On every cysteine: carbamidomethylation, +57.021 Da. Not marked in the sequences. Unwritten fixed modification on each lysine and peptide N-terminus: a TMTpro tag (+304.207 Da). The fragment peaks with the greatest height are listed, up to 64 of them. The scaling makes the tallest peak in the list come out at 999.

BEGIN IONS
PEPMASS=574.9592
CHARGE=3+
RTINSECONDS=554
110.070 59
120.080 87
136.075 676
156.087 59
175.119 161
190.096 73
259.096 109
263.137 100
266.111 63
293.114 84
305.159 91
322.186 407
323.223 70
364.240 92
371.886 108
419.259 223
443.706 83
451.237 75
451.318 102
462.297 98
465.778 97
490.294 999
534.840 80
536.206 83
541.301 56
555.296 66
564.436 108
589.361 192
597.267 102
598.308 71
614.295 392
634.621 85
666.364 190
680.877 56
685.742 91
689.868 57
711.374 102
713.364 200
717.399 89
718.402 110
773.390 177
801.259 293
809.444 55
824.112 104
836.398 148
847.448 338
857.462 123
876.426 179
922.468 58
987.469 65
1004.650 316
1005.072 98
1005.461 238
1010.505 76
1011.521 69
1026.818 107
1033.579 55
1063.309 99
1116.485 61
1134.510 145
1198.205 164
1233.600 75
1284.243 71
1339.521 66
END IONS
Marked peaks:
175.119: y1 +R
322.186: y2 +F
451.237: y3 +E
614.295: y4 +Y
713.364: y5 +V
876.426: y6 +Y
1005.461: y7 +E
1134.510: y8 +E
1233.600: y9 +V
419.259: b1 +N
490.294: b2 +A
589.361: b3 +V
718.402: b4 +E
847.448: b5 +E
1010.505: b6 +Y
305.159: y2-NH3
597.267: y4-NH3
987.469: y7-H2O
1116.485: y8-H2O
462.297: a2
263.137: internal YV
293.114: internal EY
120.080: imm. F
136.075: imm. Y
Putative IDs:
1. NAVEEYVYEFR - very strong
Modified residues: only the fixed ones
Calculated mass: 1721.8585 Da
Precursor error: -1.6 ppm
Explained intensity: 56%
Cleavages seen: 10 of 10
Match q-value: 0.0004
Order not fixed by the main ion series: none

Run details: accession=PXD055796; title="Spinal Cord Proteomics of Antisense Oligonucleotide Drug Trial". In terms of species, the sample is from Homo sapiens. Sample details: run type: fraction series; material: spinal cord tissue; extract: high-pH reversed-phase peptide fraction; fraction: 54. enzyme=trypsin. Tandem mass spectra were obtained on Orbitrap Astral by means of HCD fragmentation.